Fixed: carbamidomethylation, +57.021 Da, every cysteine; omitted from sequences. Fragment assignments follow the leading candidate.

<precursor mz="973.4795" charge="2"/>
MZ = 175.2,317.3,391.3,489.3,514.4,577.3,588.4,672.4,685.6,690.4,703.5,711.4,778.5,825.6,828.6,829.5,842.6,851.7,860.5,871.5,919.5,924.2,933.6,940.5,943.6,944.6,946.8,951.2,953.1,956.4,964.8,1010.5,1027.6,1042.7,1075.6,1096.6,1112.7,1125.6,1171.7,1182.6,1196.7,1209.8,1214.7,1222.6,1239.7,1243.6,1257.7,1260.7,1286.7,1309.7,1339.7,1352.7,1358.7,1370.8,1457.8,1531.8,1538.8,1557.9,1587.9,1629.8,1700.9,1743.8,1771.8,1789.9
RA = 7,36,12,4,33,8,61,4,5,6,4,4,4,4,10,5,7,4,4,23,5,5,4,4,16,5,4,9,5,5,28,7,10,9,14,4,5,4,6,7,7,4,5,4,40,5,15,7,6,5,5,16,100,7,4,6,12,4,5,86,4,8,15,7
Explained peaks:
- y1, 175.2
- y3, 317.3
- b3, 391.3
- y5, 489.3
- y10++, 514.4
- b4, 577.3
- y6, 588.4
- b5-H2O, 672.4
- b5, 690.4
- y7, 703.5
- y15++, 778.5
- y9, 871.5
- b8, 919.5
- y17++, 924.2
- parent-H2O++, 964.8
- y10-NH3, 1010.5
- y10, 1027.6
- b9, 1075.6
- y11-NH3, 1125.6
- y12-NH3, 1182.6
- y13-NH3, 1239.7
- b11, 1243.6
- y14-NH3, 1352.7
- b12, 1358.7
- b13, 1457.8
- y15-NH3, 1538.8
- b15, 1629.8
- b16, 1700.9
- a17, 1743.8
- b17, 1771.8
Best hit: VYQWIGGDRPADVGDAAR (confident, 99%)
Modified residues: none | Elemental formula: C85H128N26O27 | Explained intensity: 74% | Backbone bonds with an ion: 12 of 17 | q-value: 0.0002 | Order not fixed by the main ion series: Y2-Q3, G6-D8, P10-A11, G14-D15

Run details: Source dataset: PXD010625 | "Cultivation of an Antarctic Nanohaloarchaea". The peptides result from digestion with trypsin. Spectrometer: Orbitrap Fusion Lumos. Fragment masses are of low resolution, good to about 0.5 m/z.